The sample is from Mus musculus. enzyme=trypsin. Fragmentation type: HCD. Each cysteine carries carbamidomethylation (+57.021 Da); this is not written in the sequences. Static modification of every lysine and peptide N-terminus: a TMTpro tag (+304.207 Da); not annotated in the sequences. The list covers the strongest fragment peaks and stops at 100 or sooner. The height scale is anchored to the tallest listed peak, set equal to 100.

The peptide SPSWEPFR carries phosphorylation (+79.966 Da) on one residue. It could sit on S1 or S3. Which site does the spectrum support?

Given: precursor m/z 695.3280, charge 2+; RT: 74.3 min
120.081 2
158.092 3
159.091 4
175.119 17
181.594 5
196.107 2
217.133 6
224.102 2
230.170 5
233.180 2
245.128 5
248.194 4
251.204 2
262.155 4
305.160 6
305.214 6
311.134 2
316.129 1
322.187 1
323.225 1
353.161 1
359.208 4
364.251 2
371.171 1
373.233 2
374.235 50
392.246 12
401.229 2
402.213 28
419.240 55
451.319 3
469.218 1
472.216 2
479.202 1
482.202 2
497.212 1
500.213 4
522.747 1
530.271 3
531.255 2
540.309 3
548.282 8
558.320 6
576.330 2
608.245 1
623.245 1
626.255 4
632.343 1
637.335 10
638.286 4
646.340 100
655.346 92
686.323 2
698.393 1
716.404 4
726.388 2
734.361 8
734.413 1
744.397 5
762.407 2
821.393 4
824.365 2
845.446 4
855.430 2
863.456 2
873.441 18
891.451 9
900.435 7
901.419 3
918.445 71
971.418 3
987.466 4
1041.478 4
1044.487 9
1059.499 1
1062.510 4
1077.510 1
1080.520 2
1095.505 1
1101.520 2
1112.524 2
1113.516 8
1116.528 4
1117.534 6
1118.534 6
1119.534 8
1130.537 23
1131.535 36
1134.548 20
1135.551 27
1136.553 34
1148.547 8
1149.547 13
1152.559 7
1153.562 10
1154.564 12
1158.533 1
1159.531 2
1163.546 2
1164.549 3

Result: site S1, S[Phospho]PSWEPFR. The site that agrees with b1 at 472.216, y6 at 821.393 and y7 at 918.445 is S1 and not S3.

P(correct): 99%
Annotated peaks: p-H3PO4^2 at 646.340, y7 at 918.445, y3 at 419.240, y3-NH3 at 402.213, b5-H3PO4 at 873.441, y1 at 175.119, y5 at 734.361, y4 at 548.282, y7-H2O at 900.435, y2-NH3 at 305.160, tag ion at 305.214, internal PF-CO at 217.133, b3-H3PO4 at 558.320, internal PF at 245.128, b4-H3PO4 at 744.397, y6 at 821.393, imm. W at 159.091, internal PSWE at 500.213, b3-H2O at 638.286, y4-H2O at 530.271, b5 at 971.418, y1-NH3 at 158.092, y7-NH3 at 901.419, y3-H2O at 401.229, imm. F at 120.081, p-H2O^2 at 686.323, y4-NH3 at 531.255, b1 at 472.216, b4-H2O at 824.365, internal WE at 316.129, internal PSW-H2O at 353.161, internal PSW at 371.171, y2 at 322.187